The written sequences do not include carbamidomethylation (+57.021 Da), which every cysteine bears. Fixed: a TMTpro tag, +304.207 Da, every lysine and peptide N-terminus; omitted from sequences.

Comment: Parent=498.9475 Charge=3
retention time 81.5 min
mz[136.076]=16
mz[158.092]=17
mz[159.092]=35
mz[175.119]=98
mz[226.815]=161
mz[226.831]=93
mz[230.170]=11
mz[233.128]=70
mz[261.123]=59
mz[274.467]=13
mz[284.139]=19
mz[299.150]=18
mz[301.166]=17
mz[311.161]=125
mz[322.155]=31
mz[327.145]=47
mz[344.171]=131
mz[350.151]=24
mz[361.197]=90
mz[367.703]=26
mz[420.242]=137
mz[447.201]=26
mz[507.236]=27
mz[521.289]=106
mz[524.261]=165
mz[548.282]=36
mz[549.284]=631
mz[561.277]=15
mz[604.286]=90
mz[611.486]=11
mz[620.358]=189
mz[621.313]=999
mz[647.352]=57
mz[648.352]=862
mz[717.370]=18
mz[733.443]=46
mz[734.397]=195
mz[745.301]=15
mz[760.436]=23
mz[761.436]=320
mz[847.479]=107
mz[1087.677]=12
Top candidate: DEVILPYWR, probability 99%
Elemental formula: C65[13C]7H108N14[15N]2O18; Monoisotopic mass: 1493.8203 Da; Intensity explained: 89%; Bond coverage: 8 of 8; Neutral mass: 1493.821 Da
Assignments: 136.076 = immonium Y; 158.092 = y1-NH3; 159.092 = immonium W; 175.119 = y1; 233.128 = int PY-CO; 261.123 = int PY; 311.161 = y4^2; 322.155 = int YW-CO; 344.171 = y2-NH3; 350.151 = int YW; 361.197 = y2; 367.703 = y5^2; 420.242 = b1; 447.201 = int PYW; 507.236 = y3-NH3; 521.289 = a2; 524.261 = y3; 549.284 = b2; 604.286 = y4-NH3; 620.358 = a3; 621.313 = y4; 648.352 = b3; 717.370 = y5-NH3; 733.443 = a4; 734.397 = y5; 761.436 = b4; 847.479 = y6

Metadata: Peptides were produced with trypsin as the protease. The measurements were made on Orbitrap Fusion Lumos.